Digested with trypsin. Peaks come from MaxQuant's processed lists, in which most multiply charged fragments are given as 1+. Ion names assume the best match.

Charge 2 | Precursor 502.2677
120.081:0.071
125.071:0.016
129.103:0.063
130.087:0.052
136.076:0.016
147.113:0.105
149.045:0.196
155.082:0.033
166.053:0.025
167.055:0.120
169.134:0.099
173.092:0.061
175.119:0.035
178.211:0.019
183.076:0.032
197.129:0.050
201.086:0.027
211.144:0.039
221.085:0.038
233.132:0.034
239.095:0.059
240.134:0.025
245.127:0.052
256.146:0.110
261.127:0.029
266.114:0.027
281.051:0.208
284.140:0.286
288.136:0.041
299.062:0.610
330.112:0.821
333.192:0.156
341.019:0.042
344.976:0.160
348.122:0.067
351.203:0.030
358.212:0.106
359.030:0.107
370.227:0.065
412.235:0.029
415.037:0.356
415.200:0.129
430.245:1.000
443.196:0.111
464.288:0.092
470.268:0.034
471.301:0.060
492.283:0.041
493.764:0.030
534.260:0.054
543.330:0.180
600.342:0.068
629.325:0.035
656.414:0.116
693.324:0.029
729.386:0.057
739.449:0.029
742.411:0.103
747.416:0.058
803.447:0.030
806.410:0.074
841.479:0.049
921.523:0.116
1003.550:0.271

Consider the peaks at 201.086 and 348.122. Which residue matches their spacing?
The interval measures 147.036 and matches methionine (M) with oxidation, residue mass 147.035.

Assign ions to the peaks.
{"147.113": "y1", "333.192": "y2", "430.245": "y3", "543.330": "y4", "656.414": "y5", "803.447": "y6", "201.086": "b2", "348.122": "b3", "129.103": "y1-H2O", "130.087": "y1-NH3", "412.235": "y3-H2O", "739.449": "y6-CH4SO", "183.076": "b2-H2O", "330.112": "b3-H2O", "443.196": "b4-H2O", "173.092": "a2", "470.268": "p-CH4SO^2+"}

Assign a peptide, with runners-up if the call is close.
EAM(ox)LIPWK
Probability: 99%

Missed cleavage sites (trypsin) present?
Missed sites: 0.

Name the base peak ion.
The peak at m/z 430.245 is y3: the last 3 residues (PWK), charge 1+.

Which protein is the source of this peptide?
Tubulin--tyrosine ligase-like protein 12 (LOC118275886, A0A9R0DE74, Spodoptera frugiperda), residues 217 to 224; it is shared, with other genes numbering 2.